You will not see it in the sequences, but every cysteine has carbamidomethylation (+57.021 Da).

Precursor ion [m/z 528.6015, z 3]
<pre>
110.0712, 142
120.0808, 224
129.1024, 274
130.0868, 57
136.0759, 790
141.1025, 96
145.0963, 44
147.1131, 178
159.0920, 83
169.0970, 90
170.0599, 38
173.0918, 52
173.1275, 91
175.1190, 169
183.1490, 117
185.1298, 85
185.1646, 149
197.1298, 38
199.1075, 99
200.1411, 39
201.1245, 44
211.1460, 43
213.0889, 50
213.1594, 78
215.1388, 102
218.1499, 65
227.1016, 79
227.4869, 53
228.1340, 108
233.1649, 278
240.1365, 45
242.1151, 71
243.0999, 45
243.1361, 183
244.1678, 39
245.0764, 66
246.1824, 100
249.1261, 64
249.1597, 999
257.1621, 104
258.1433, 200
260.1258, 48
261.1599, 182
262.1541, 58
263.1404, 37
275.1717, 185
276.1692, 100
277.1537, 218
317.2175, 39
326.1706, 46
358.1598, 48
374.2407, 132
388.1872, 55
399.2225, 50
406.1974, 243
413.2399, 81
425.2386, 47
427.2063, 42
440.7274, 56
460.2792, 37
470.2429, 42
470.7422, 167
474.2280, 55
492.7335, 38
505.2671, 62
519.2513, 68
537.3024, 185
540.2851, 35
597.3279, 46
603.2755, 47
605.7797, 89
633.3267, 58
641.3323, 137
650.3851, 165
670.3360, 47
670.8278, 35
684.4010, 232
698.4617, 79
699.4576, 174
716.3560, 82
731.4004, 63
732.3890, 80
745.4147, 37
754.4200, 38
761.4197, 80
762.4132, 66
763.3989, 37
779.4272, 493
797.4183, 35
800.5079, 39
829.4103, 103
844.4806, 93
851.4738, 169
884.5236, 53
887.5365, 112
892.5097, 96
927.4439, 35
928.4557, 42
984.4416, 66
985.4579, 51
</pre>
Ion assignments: y1 +K at 147.1131 | y2 +A at 218.1499 | y3 +V at 317.2175 | y8 at 927.4439 | y9 +G at 984.4416 | y9++ at 492.7335 | y11++ +PE at 605.7797 | b2 +LF at 261.1599 | b3 +L at 374.2407 | b7 at 754.4200 | y1-H2O at 129.1024 | y1-NH3 at 130.0868 | y2-H2O at 200.1411 | y2-NH3 at 201.1245 | a2 at 233.1649 | H immonium at 110.0712 | F immonium at 120.0808
Rank 1: LFLPEGPCDHTVAK (prob. 90%)
PTMs: only the fixed ones
Formula: C71H110N18O21S
Error: +0.8 ppm
Matched intensity: 17%
Bond coverage: 8 of 13
Neutral mass: 1582.783 Da
Residues the ladder does not order: L1-F2, P4-E5, C8-T11
Another precursor seems to contribute: YIEIYVQK, 2+, precursor 528.29. Ions: y2 at 275.1717 | b2 at 277.1537 | b3 at 406.1974 | y4 at 537.3024 | y5 at 650.3851 | y6 at 779.4272 | y7 at 892.5097

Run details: This one is from Bos taurus. The sample: strain: Holstein; material: rumen epithelium. The proteins had been digested by trypsin. The spectra come from Q Exactive HF, and fragmentation was by HCD.